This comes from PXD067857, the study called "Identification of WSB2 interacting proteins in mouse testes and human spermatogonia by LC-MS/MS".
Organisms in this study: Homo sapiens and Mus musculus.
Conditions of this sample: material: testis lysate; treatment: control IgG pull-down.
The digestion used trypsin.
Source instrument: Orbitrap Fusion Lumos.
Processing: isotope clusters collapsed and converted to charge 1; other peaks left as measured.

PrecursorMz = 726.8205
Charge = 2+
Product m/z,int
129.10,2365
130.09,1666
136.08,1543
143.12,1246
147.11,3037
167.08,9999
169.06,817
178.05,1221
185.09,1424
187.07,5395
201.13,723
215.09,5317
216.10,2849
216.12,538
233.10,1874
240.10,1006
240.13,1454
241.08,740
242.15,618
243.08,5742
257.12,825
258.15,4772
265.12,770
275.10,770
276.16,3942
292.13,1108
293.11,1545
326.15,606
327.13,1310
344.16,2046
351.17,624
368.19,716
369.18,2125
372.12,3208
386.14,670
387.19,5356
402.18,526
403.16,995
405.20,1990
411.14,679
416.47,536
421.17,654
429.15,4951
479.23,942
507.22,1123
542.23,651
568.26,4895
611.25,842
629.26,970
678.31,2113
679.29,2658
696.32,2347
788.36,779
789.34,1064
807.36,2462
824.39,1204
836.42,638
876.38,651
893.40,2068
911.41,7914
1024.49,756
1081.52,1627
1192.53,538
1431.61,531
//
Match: [Glu->pyro-Glu]-EMEGLSQQYEEK (confidence 0.75)
Measured neutral mass: 1451.626 Da
Annotated peaks: 129.10 = y1-18; 130.09 = y1-17; 136.08 = imm Y; 147.11 = y1; 169.06 = int EG-18; 187.07 = int EG; 201.13 = int LS; 215.09 = a2; 216.10 = int SQ; 243.08 = b2; 257.12 = int QQ; 258.15 = y2-18; 265.12 = int YE-28; 275.10 = int YE-18; 276.16 = y2; 292.13 = int QY; 293.11 = int YE; 326.15 = int SQQ-18; 344.16 = int SQQ; 372.12 = b3; 387.19 = y3-18; 403.16 = int QYE-18; 405.20 = y3; 411.14 = b4-18; 421.17 = int QYE; 429.15 = b4; 507.22 = int SQQY; 542.23 = b5; 568.26 = y4; 611.25 = b6-18; 629.26 = b6; 678.31 = y5-18; 679.29 = y5-17; 696.32 = y5; 807.36 = y6-17; 824.39 = y6; 893.40 = y7-18; 911.41 = y7; 1024.49 = y8; 1081.52 = y9